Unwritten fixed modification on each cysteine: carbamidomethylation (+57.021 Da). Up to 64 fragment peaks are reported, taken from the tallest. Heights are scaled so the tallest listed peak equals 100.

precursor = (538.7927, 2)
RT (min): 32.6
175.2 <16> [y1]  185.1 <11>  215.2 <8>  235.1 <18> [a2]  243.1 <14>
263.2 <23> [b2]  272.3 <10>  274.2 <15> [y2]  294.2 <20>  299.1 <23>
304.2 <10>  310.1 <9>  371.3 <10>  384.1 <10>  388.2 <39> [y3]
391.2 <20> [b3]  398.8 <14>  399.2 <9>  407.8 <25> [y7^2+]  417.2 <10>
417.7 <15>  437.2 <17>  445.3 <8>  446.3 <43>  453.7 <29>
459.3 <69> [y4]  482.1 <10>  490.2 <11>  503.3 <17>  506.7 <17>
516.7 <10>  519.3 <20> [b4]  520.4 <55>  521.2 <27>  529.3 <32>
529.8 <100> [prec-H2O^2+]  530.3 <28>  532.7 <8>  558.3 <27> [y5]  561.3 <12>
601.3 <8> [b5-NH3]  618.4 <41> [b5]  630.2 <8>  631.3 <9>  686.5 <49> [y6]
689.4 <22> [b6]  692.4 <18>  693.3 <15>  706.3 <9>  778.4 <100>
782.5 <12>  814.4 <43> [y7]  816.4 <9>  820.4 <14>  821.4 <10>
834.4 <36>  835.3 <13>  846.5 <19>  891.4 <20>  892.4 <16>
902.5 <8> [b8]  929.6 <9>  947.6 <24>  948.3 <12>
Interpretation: VYQQVANVR (99%)
Modified residues: none
Formula: C47H77N15O14
Theoretical neutral mass: 1075.5774 Da
Precursor error: -6.1 ppm
Share of listed intensity explained: 39%
Bond coverage: 7 of 8
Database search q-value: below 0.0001
Residues the ladder does not order: V1-Y2

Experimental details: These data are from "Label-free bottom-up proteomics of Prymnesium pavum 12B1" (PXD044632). The sample originates from Prymnesium parvum. Recorded for this sample: strain: 12B1; material: lyophilized cell pellet; extract: tryptic peptides (urea/SDS lysate). The digesting enzyme was trypsin. For these measurements the instrument was Orbitrap Fusion and fragmentation was done by CID. MS2 resolution: low (0.5 m/z tolerance).